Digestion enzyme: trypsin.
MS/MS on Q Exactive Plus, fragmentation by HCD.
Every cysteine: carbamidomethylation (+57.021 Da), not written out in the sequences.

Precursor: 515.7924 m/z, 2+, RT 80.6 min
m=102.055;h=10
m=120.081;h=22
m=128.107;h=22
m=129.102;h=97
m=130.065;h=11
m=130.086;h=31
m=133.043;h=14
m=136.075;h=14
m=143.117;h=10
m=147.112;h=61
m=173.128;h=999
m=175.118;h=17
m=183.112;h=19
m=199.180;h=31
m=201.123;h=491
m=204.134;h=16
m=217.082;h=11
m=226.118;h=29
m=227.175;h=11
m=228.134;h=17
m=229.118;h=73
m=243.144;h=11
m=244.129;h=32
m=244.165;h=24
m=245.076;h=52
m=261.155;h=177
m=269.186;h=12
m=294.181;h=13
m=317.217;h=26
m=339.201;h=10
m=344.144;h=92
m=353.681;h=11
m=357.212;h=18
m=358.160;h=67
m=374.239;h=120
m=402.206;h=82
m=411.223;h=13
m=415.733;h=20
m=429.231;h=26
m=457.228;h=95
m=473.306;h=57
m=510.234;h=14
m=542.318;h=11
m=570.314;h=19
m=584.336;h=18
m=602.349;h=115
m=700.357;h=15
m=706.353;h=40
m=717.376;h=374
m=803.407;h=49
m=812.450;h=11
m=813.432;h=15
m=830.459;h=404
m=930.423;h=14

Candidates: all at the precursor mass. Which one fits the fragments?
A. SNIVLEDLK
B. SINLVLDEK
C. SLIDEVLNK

C. Matches among the b and y ions: 1 for A, 4 for B and 10 for C.

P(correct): 99%
Explained peaks:
102.055  imm. E
129.102  y1-H2O
130.086  y1-NH3
147.112  y1
173.128  a2
183.112  b2-H2O
199.180  int(LI-CO)
201.123  b2
217.082  int(DE-CO)
227.175  int(LI)
228.134  int(LN)
229.118  int(ID)
243.144  y2-H2O
244.129  y2-NH3
245.076  int(DE)
261.155  y2
344.144  int(DEV)
357.212  y3-NH3
358.160  int(IDE)
374.239  y3
411.223  b4-H2O
415.733  y7(2+)
429.231  b4
457.228  int(IDEV)
473.306  y4
584.336  y5-H2O
602.349  y5
717.376  y6
812.450  y7-H2O
813.432  y7-NH3
830.459  y7